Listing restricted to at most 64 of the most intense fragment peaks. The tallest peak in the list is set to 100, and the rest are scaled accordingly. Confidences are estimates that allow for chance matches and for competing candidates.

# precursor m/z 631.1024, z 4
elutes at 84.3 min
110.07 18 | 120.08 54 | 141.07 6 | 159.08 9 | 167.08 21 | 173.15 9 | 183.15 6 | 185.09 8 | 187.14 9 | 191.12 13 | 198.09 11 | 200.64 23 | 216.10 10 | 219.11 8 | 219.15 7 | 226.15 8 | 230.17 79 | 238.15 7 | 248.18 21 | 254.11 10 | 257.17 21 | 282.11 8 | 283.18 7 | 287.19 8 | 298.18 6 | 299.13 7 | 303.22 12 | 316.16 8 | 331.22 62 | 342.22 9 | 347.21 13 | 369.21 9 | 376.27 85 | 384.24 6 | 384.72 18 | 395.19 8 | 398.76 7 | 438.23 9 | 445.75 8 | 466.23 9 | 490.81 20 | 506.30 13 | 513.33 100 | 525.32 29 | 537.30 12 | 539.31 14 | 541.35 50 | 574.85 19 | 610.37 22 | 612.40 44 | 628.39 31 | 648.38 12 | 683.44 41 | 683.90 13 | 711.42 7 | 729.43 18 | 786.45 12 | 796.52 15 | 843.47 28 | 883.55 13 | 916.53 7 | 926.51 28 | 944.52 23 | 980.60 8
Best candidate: [TMT6plex]-TPLSTGGTLAFVS[Phospho]PSLAVHK[TMT6plex]
Chance of being right: 0.99
Competing matches: none
Mods: a TMT 6/10/11-plex tag on the N-terminus, phosphorylation on S13 and a TMT 6/10/11-plex tag on K20 | Elemental formula: C106[13C]8H188N25[15N]2O34P | Calculated mass: 2520.3759 Da | Error: +1.8 ppm | Share of listed intensity explained: 80% | Backbone bonds with an ion: 14 of 19 | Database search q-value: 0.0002 | Source protein: Transcriptional repressor p66-alpha (GATAD2A, Q86YP4) | Location: 586-605
Peak labels: 110.07 -> imm(H) | 120.08 -> imm(F) | 141.07 -> TG-H2O internal | 159.08 -> TG internal | 167.08 -> PS-H2O internal | 185.09 -> PS internal | 191.12 -> AF-CO internal | 198.09 -> TGG-H2O internal | 216.10 -> TGG internal | 219.11 -> AF internal | 230.17 -> whole tag | 257.17 -> y2²⁺ | 298.18 -> PLS internal | 303.22 -> a1 | 331.22 -> b1 | 342.22 -> y4²⁺ | 369.21 -> PSLA internal | 376.27 -> y1 | 398.76 -> y5²⁺ | 490.81 -> y7²⁺ | 513.33 -> y2 | 525.32 -> y8-H3PO4²⁺ | 541.35 -> b3 | 574.85 -> y9-H3PO4²⁺ | 610.37 -> b4-H2O | 612.40 -> y3 | 628.39 -> b4 | 648.38 -> y10-H3PO4²⁺ | 683.44 -> y4 | 683.90 -> y11-H3PO4²⁺ | 711.42 -> b5-H2O | 729.43 -> b5 | 786.45 -> b6 | 796.52 -> y5 | 843.47 -> b7 | 883.55 -> y6 | 916.53 -> a8 | 926.51 -> b8-H2O | 944.52 -> b8 | 980.60 -> y7

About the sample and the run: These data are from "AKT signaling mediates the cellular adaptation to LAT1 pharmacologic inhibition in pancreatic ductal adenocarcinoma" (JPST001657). Sample origin: Homo sapiens. The peptides come from proteins digested with trypsin. Measurements were performed with Q Exactive as the instrument.